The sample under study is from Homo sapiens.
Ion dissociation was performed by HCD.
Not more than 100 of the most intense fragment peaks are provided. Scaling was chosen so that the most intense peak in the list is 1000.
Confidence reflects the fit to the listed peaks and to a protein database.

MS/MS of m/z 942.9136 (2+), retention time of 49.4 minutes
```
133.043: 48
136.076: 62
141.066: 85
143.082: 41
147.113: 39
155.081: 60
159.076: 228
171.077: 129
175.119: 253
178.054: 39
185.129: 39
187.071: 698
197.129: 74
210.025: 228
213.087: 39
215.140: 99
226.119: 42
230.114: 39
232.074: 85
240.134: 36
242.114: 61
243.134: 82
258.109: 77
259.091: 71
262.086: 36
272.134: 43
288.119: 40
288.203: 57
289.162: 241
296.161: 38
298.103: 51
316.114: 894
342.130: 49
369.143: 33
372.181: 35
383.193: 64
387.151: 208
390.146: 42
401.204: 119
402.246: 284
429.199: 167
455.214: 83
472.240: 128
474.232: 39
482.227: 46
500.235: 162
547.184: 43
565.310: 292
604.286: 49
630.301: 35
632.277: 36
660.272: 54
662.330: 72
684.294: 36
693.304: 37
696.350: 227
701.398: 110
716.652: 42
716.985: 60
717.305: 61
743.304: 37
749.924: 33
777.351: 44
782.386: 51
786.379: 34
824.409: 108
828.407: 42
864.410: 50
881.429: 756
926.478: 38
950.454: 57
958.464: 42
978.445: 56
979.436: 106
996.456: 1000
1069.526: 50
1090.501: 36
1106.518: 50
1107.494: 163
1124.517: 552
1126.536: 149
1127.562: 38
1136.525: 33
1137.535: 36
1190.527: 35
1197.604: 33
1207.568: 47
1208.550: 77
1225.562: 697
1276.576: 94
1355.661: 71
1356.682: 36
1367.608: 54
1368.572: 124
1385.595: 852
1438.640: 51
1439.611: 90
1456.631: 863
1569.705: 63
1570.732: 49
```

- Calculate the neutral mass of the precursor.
  It is 1883.813 Da, since (m/z − 1.00728) × 2 gives that value.

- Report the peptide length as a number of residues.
  The peptide is 16 residues long.

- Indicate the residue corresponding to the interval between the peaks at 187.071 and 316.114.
  The gap comes to 129.043. The residue that fits is glutamate (E), residue mass 129.043.

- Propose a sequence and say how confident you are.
  GEEIAC[+57.0215]TQN[+0.9840]GQMYLNR [high]

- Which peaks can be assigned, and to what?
  m/z 175.119: y1
m/z 289.162: y2
m/z 402.246: y3
m/z 565.310: y4
m/z 696.350: y5
m/z 824.409: y6
m/z 881.429: y7
m/z 996.456: y8
m/z 1124.517: y9
m/z 1225.562: y10
m/z 1385.595: y11
m/z 693.304: y11²⁺
m/z 1456.631: y12
m/z 1569.705: y13
m/z 187.071: b2
m/z 316.114: b3
m/z 429.199: b4
m/z 500.235: b5
m/z 660.272: b6
m/z 272.134: y2-NH3
m/z 864.410: y7-NH3
m/z 979.436: y8-NH3
m/z 1107.494: y9-NH3
m/z 604.286: y10-H2O²⁺
m/z 1368.572: y11-NH3
m/z 684.294: y11-H2O²⁺
m/z 1439.611: y12-NH3
m/z 298.103: b3-H2O
m/z 482.227: b5-H2O
m/z 743.304: b7-H2O
m/z 159.076: a2
m/z 288.119: a3
m/z 401.204: a4
m/z 472.240: a5
m/z 185.129: internal IA
m/z 215.140: internal EI-CO
m/z 230.114: internal TQ
m/z 232.074: internal AC[+57.0215]
m/z 243.134: internal EI
m/z 259.091: internal EE
m/z 262.086: internal C[+57.0215]T
m/z 390.146: internal C[+57.0215]TQ
m/z 133.043: immonium C(cam)
m/z 136.076: immonium Y

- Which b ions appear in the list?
  b2, b3, b4, b5 and b6.

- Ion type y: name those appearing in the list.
  y1, y2, y3, y4, y5, y6, y7, y8, y9, y10, y11, y12 and y13.